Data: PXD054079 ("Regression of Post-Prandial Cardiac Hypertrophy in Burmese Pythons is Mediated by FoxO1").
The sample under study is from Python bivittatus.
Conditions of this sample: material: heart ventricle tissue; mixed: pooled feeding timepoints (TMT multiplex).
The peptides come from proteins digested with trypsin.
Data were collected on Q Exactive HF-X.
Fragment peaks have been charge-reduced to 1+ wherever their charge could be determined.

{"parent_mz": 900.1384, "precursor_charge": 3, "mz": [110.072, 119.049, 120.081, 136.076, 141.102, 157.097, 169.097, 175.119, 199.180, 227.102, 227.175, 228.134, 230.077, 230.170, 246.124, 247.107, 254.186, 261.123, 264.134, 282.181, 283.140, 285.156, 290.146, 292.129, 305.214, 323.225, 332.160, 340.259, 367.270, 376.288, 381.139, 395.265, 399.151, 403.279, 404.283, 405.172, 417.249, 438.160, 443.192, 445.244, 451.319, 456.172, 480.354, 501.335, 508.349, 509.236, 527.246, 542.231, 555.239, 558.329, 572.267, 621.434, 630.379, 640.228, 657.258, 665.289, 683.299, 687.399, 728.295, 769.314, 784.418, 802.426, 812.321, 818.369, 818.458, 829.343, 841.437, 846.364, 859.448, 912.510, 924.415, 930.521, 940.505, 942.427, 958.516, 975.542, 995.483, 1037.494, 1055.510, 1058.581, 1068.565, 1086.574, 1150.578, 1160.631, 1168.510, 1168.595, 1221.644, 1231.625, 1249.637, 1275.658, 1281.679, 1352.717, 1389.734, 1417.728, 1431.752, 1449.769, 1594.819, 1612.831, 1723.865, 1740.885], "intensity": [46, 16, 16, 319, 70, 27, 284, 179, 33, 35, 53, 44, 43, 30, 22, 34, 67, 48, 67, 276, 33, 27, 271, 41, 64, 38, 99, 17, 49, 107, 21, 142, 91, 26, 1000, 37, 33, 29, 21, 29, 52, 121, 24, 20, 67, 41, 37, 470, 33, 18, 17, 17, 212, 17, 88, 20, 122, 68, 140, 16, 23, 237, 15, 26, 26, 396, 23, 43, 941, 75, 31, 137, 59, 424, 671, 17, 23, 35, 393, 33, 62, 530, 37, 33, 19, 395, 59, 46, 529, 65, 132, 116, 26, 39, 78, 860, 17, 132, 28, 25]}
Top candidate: (tmtpro)-VPEGDGVQYPAILLLTADHDDR (prob. 99%)
Chemical formula: C113[13C]7H189N29[15N]2O39
Calculated monoisotopic mass: 2697.3934 Da
Explained intensity: 91%
Bonds covered: 21 of 21
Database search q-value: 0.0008
Taxon: Python bivittatus
Precursor neutral mass: 2697.393 Da
Fragment matches: y1 = 175.12, y2 = 290.15, y3 = 405.17, y4 = 542.23, y5 = 657.26, y6 = 728.30, y7 = 829.34, y8 = 942.43, y9 = 1055.51, y10 = 1168.60, y11 = 1281.68, y12 = 1352.72, y13 = 1449.77, y14 = 1612.83, y15 = 1740.89, b1 = 404.28, b2 = 501.34, b3 = 630.38, b4 = 687.40, b5 = 802.43, b6 = 859.45, b7 = 958.52, b8 = 1086.57, b9 = 1249.64, b11 = 1417.73, y5-NH3 = 640.23, y7-NH3 = 812.32, y8-H2O = 924.42, y9-H2O = 1037.49, y10-H2O = 1150.58, y13-H2O = 1431.75, y14-H2O = 1594.82, y15-NH3 = 1723.87, b5-H2O = 784.42, b6-H2O = 841.44, b7-H2O = 940.51, b8-H2O = 1068.57, b9-H2O = 1231.63, a1 = 376.29, a7 = 930.52, a8 = 1058.58, a9 = 1221.64, a11 = 1389.73, int(PA-CO) = 141.10, int(GV) = 157.10, int(PA) = 169.10, int(IL-CO) = 199.18, int(PE) = 227.10, int(IL) = 227.18, int(VQ) = 228.13, int(GDG) = 230.08, int(YP) = 261.12, int(QY-CO) = 264.13, int(PAI) = 282.18, int(GVQ) = 285.16, int(QY) = 292.13, int(YPA) = 332.16, int(ILL) = 340.26, int(PAIL) = 395.27, int(PEGD) = 399.15, int(YPAI) = 445.24, int(PEGDG) = 456.17, int(PAILL) = 508.35, int(PEGDGV) = 555.24, int(PAILLL) = 621.43, immonium H = 110.07, immonium Y = 136.08, tag ion = 305.21